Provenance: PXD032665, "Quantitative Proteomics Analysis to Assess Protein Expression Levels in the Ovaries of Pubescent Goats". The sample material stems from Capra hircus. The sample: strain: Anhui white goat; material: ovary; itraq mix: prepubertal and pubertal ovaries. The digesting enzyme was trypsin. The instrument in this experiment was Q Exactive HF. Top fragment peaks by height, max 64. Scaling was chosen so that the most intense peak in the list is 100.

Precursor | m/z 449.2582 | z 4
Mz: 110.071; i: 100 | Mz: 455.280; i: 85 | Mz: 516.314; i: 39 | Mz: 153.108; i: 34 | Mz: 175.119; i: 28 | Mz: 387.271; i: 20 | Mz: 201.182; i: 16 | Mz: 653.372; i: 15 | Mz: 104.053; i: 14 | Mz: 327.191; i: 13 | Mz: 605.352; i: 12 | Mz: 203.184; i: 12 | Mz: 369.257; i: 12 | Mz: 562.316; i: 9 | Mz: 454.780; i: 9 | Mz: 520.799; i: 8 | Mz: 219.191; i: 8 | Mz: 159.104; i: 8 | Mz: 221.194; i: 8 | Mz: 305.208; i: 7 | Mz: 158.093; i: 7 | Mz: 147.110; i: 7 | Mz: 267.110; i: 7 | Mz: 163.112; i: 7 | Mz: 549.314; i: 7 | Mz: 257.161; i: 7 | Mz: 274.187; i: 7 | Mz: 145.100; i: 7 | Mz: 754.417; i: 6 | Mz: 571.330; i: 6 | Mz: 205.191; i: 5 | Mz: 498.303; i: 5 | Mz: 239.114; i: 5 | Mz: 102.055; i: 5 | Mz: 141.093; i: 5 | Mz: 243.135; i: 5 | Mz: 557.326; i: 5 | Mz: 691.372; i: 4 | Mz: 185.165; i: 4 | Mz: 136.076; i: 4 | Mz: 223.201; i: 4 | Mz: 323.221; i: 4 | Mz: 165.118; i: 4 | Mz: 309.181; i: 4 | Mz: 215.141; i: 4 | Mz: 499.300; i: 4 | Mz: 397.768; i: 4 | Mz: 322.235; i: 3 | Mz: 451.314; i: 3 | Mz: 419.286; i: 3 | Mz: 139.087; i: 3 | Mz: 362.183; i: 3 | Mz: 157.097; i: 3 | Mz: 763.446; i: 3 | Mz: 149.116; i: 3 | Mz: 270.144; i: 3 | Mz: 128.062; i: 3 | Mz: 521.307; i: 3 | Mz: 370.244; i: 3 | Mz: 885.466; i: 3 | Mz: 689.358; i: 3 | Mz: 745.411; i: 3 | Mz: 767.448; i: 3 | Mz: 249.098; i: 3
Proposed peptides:
1) [+304.2054]-K[+304.2054]GDMTHELVR (confidence 0.99)
Calculated monoisotopic mass: 1793.0079 Da | Mass error: -2.3 ppm | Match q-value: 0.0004 | Measured neutral mass: 1793.004 Da
Fragment assignments:
Mz: 110.071; i: 100; ion: H immonium | Mz: 455.280; i: 85; ion: b3^2 | Mz: 516.314; i: 39; ion: y4 | Mz: 153.108; i: 34; ion: unassigned | Mz: 175.119; i: 28; ion: y1 | Mz: 387.271; i: 20; ion: y3 | Mz: 201.182; i: 16; ion: unassigned | Mz: 653.372; i: 15; ion: y5 | Mz: 104.053; i: 14; ion: M immonium | Mz: 327.191; i: 13; ion: y5^2 | Mz: 605.352; i: 12; ion: unassigned | Mz: 203.184; i: 12; ion: unassigned | Mz: 369.257; i: 12; ion: b1^2 | Mz: 562.316; i: 9; ion: b5-H2O^2 | Mz: 454.780; i: 9; ion: unassigned | Mz: 520.799; i: 8; ion: b4^2 | Mz: 219.191; i: 8; ion: unassigned | Mz: 159.104; i: 8; ion: unassigned | Mz: 221.194; i: 8; ion: unassigned | Mz: 305.208; i: 7; ion: unassigned | Mz: 158.093; i: 7; ion: y1-NH3 | Mz: 147.110; i: 7; ion: unassigned | Mz: 267.110; i: 7; ion: int HE | Mz: 163.112; i: 7; ion: unassigned | Mz: 549.314; i: 7; ion: unassigned | Mz: 257.161; i: 7; ion: y2-NH3 | Mz: 274.187; i: 7; ion: y2 | Mz: 145.100; i: 7; ion: unassigned | Mz: 754.417; i: 6; ion: y6 | Mz: 571.330; i: 6; ion: b5^2 | Mz: 205.191; i: 5; ion: unassigned | Mz: 498.303; i: 5; ion: y4-H2O | Mz: 239.114; i: 5; ion: int TH | Mz: 102.055; i: 5; ion: E immonium | Mz: 141.093; i: 5; ion: unassigned | Mz: 243.135; i: 5; ion: int EL | Mz: 557.326; i: 5; ion: unassigned | Mz: 691.372; i: 4; ion: unassigned | Mz: 185.165; i: 4; ion: unassigned | Mz: 136.076; i: 4; ion: unassigned | Mz: 223.201; i: 4; ion: unassigned | Mz: 323.221; i: 4; ion: unassigned | Mz: 165.118; i: 4; ion: unassigned | Mz: 309.181; i: 4; ion: unassigned | Mz: 215.141; i: 4; ion: int EL-CO | Mz: 499.300; i: 4; ion: unassigned | Mz: 397.768; i: 4; ion: b2^2 | Mz: 322.235; i: 3; ion: unassigned | Mz: 451.314; i: 3; ion: unassigned | Mz: 419.286; i: 3; ion: unassigned | Mz: 139.087; i: 3; ion: unassigned | Mz: 362.183; i: 3; ion: unassigned | Mz: 157.097; i: 3; ion: unassigned | Mz: 763.446; i: 3; ion: unassigned | Mz: 149.116; i: 3; ion: unassigned | Mz: 270.144; i: 3; ion: unassigned | Mz: 128.062; i: 3; ion: unassigned | Mz: 521.307; i: 3; ion: unassigned | Mz: 370.244; i: 3; ion: y3-NH3 | Mz: 885.466; i: 3; ion: y7 | Mz: 689.358; i: 3; ion: unassigned | Mz: 745.411; i: 3; ion: unassigned | Mz: 767.448; i: 3; ion: unassigned | Mz: 249.098; i: 3; ion: int HE-H2O